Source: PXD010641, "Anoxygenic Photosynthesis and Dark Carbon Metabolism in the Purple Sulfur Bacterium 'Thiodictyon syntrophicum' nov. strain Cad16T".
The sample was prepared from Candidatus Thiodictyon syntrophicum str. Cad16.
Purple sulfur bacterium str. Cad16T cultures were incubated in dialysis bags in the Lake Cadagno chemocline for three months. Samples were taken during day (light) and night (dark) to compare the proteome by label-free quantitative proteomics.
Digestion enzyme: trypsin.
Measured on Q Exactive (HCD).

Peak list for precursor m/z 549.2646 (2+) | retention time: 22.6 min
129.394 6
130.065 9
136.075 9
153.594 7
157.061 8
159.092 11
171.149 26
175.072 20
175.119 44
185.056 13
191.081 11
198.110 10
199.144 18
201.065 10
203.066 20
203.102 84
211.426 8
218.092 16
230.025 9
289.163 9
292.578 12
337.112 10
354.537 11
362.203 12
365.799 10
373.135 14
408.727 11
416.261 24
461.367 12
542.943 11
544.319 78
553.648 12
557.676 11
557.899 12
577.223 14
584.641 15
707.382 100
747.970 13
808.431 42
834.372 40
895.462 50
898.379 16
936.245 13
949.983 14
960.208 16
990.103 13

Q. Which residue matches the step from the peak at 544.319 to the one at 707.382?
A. They sit 163.063 apart, and that matches tyrosine (Y) (residue mass 163.063).

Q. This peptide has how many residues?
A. 10 residues in total.

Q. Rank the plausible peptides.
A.
1. DSSTYQAAVR: very strong, 99%

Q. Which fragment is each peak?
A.
175.119: y1
416.261: y4
544.319: y5
707.382: y6
808.431: y7
895.462: y8
203.066: b2
185.056: b2-H2O
373.135: b4-H2O
175.072: a2
136.075: imm Y

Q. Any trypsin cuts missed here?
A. None.

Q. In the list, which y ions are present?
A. y1, y4, y5, y6, y7 and y8.